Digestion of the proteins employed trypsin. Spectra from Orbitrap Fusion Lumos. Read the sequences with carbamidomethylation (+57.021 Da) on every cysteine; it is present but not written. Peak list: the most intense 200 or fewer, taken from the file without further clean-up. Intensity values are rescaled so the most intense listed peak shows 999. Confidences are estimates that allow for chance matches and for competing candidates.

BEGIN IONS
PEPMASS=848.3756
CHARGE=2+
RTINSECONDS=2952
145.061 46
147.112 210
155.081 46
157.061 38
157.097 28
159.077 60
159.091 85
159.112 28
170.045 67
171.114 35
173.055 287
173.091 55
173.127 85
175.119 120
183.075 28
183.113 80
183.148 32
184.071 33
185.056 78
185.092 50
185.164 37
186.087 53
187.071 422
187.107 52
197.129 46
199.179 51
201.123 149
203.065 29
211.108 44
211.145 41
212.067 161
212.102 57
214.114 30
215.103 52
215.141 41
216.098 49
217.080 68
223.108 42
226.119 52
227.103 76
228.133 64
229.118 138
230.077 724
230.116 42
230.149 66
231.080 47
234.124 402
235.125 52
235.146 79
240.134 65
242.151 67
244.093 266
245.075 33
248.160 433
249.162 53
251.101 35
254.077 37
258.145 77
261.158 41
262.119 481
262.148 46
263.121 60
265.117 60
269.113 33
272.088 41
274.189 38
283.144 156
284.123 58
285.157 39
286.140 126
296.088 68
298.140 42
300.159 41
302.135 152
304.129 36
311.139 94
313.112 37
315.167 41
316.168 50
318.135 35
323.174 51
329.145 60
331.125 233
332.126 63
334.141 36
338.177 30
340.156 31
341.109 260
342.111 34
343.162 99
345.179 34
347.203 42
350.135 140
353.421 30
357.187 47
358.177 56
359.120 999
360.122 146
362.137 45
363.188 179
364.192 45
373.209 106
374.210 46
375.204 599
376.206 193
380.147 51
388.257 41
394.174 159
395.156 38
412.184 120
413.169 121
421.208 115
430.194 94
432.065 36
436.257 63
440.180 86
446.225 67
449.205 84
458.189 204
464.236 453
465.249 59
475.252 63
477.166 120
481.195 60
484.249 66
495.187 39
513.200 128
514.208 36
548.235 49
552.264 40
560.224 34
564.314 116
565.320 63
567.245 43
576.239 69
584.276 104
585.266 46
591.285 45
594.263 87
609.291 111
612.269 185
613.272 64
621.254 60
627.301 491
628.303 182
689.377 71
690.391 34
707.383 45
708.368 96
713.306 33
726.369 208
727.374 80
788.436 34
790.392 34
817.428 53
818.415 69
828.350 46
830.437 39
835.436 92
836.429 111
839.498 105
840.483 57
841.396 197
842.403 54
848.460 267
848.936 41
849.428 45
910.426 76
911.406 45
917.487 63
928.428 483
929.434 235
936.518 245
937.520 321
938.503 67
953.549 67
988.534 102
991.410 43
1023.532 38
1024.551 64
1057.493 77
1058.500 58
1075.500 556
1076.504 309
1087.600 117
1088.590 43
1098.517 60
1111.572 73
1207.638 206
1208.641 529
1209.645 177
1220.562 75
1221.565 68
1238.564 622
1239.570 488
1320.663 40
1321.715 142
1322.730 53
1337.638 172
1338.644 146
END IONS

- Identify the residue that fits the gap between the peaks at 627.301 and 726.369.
  The observed gap, 99.068, agrees with the residue mass of valine (V), 99.068.

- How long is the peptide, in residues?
  Residue count: 15.

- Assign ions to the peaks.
  b4 at 359.120, b3 at 230.077, y10 at 1238.564, y9 at 1075.500, y5 at 627.301, y10 M+1 at 1239.570, y8 at 928.428, y4 at 464.236, y2 at 248.160, internal GE at 187.071, y9 M+1 at 1076.504, b2 at 173.055, internal GGE at 244.093, b4-H2O at 341.109, y8 M+1 at 929.434, a4 at 331.125, y1 at 147.112, y6 at 726.369, b5 at 458.189, y7 at 841.396, y5 M+1 at 628.303, y3 at 363.188, y11 at 1337.638, b3-H2O at 212.067, internal YF-CO at 283.144, internal SDV at 302.135, internal EV-CO at 201.123, b4 M+1 at 360.122, y11 M+1 at 1338.644, internal FSD at 350.135, internal EV at 229.118, internal YFSD at 513.200, internal GEV at 286.140, y5-H2O at 609.291, internal GGEV at 343.162, a5 at 430.194, internal YF at 311.139, b5-H2O at 440.180, internal GEVY at 449.205, y6 M+1 at 727.374, internal SD-H2O at 185.056, y9-H2O at 1057.493, y8-H2O at 910.426, y10-H2O at 1220.562, y10-H2O M+1 at 1221.565, y4-H2O at 446.225, y2-H2O at 230.149, internal FSD-H2O at 332.126, internal GE-CO at 159.077, b6 at 621.254, internal YT at 265.117, internal YTDT at 481.195, internal SDV-H2O at 284.123, y9-H2O M+1 at 1058.500, y7 M+1 at 842.403, y2 M+1 at 249.162, internal DV-CO at 187.107, internal DV at 215.103, internal YTD at 380.147, b3 M+1 at 231.080, a2 at 145.061, y3 M+1 at 364.192, y8-NH3 at 911.406, internal YTD-H2O at 362.137, internal EV-H2O at 211.108, y3-H2O at 345.179, b4-H2O M+1 at 342.111, internal SD at 203.065

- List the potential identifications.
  {"DGGEVYFSDVYTDTK": 0.99}

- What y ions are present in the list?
  y1, y2, y3, y4, y5, y6, y7, y8, y9, y10 and y11.

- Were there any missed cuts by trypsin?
  It has none.

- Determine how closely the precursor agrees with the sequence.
  Error +3.2 ppm vs. calculated m/z 848.3729.

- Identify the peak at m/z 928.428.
  The annotation at m/z 928.428 is y8, which stands for the last 8 residues (SDVYTDTK), charge 1+.